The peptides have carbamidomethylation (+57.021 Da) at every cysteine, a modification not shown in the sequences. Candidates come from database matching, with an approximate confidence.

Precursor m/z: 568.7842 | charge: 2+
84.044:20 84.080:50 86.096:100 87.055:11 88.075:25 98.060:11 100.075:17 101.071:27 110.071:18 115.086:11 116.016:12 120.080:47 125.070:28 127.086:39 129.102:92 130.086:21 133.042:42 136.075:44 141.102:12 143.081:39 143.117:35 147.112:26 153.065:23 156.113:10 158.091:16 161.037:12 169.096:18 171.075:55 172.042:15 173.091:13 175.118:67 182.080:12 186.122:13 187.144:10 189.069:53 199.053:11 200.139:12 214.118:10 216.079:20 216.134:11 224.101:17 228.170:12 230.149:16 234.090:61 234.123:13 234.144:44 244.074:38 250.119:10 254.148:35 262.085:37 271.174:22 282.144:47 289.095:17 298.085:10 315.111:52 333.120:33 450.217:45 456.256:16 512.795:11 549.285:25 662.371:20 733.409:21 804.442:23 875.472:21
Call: CTAAALVSESK
Probability: 0.99
Chemical formula: C46H81N13O18S
Monoisotopic mass: 1135.5543 Da
Mass error: -0.4 ppm
Cleavages seen: 8 of 10
Observed mass: 1135.554 Da
Specificity: one end was not made by the enzyme
Interpreted peaks:
147.11 → y1+
234.14 → y2+
450.22 → y4+
549.29 → y5+
662.37 → y6+
733.41 → y7+
804.44 → y8+
875.47 → y9+
262.09 → b2+
333.12 → b3+
129.10 → y1-H2O+
130.09 → y1-NH3+
216.13 → y2-H2O+
244.07 → b2-H2O+
315.11 → b3-H2O+
133.04 → a1+
234.09 → a2+
214.12 → internal AAA
84.04 → Imm-E-H2O
84.08 → Imm-K-NH3
86.10 → Imm-L/I

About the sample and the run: The protease used was trypsin. For these spectra the fragmentation method was HCD.